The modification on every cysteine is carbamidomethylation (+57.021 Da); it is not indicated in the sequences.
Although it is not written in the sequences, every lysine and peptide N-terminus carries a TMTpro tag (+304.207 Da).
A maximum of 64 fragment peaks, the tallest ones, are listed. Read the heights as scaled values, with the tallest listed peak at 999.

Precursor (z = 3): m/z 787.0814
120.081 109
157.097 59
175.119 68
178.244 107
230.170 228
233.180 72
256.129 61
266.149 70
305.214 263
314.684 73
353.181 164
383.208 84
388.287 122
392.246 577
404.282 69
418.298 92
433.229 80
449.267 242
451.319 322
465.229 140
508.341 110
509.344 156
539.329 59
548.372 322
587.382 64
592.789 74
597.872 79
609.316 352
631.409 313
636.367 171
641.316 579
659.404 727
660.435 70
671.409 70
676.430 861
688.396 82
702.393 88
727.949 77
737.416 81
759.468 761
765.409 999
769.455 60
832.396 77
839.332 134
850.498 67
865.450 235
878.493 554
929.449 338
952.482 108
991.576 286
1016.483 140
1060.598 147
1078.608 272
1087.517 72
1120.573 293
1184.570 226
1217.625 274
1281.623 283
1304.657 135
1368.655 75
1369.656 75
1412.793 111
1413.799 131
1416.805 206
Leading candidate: SPFEIISPPASPPEM(+15.99)VGQR, 99%
Mods: oxidation on M15
Chemical formula: C99[13C]7H168N24[15N]2O32S
Monoisotopic mass: 2358.2214 Da
Bonds covered: 12 of 18
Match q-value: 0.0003
Source protein: Microtubule-associated protein 1A (MAP1A, P78559)
Location: 1791-1809
Observed mass: 2358.222 Da
Order not shown by the fragments: P2-F3, P13-Q18
Interpreted peaks: 765.409 [b4], 641.316 [y12^2], 392.246 [b1], 878.493 [b5], 609.316 [y12-64^2], 929.449 [y8], 1120.573 [y11-64], 991.576 [b6], 1281.623 [y12], 1217.625 [y12-64], 1078.608 [b7], 305.214 [tag ion], 865.450 [y8-64], 1184.570 [y11], 636.367 [b3], 353.181 [internal SPPA], 1060.598 [b7-18], 465.229 [y8^2], 1016.483 [y9], 1304.657 [y13-64], 120.081 [F immonium], 952.482 [y9-64], 737.416 [a4], 433.229 [y8-64^2], 832.396 [y7], 1369.656 [y13 13C], 1368.655 [y13], 592.789 [y11^2], 1087.517 [y10], 266.149 [internal PPA], 175.119 [y1], 850.498 [a5], 256.129 [internal PAS]

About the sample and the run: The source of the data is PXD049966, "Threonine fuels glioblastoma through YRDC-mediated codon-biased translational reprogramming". The sample was obtained from Homo sapiens. The study asks how threonine and the tRNA t6A-modifying enzyme YRDC support elevated translation in glioblastoma stem cells. Proteomes of patient-derived glioblastoma stem cells grown in control or threonine-altered medium were compared using multiplexed TMTpro labelling. Proteolysis was carried out with trypsin. MS/MS on Orbitrap Fusion Lumos, fragmentation by HCD.